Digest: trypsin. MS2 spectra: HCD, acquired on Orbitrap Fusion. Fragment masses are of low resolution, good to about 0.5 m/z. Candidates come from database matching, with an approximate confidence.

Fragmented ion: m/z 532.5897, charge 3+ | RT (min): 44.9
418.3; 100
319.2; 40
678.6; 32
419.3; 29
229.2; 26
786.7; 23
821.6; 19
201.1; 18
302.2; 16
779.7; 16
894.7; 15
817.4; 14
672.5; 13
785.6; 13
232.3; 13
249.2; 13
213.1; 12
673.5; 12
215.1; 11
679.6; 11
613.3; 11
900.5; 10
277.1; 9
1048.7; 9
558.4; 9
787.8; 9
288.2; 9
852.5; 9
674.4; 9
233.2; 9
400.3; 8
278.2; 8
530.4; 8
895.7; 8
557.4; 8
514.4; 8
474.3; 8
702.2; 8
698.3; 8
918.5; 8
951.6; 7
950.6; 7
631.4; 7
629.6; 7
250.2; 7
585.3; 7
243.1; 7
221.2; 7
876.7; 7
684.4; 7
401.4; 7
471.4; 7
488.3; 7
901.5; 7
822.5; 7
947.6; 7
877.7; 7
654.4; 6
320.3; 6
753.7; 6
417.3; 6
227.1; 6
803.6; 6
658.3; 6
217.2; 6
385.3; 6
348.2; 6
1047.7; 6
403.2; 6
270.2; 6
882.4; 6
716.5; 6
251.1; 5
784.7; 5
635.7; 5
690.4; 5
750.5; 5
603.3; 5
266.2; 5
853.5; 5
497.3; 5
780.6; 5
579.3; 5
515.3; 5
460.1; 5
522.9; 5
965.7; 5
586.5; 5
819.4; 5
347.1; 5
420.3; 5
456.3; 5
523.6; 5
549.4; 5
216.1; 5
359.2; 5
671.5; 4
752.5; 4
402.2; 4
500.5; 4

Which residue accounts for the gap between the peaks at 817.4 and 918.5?
Taking the difference yields 101.1, in agreement with threonine (T), residue mass 101.0.

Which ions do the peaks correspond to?
418.3 y4; 319.2 y3; 678.6 y6; 419.3 y4 isotope; 229.2 b2; 302.2 y3-17; 779.7 y7; 817.4 b8; 232.3 y2; 679.6 y6 isotope; 613.3 b6-18; 400.3 y4-18 or b8-18^2+; 530.4 b5; 514.4 y5-17; 918.5 b9; 631.4 b6; 780.6 y7 isotope; 965.7 y9

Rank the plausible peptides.
VEDGETADTFIVSGR
Conf.: confident, 99%
Other possibilities: n/a

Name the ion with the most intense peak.
m/z 418.3, ion y4, the last 4 residues (VSGR), charge 1+.

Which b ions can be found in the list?
b2, b5, b6, b8 and b9.

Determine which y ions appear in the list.
y2, y3, y4, y6, y7 and y9.

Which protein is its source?
Putative elongation factor TypA-like SVR3, chloroplastic (SVR3, F4K410), residues 424 to 438 (not unique: other genes encoding it, 2).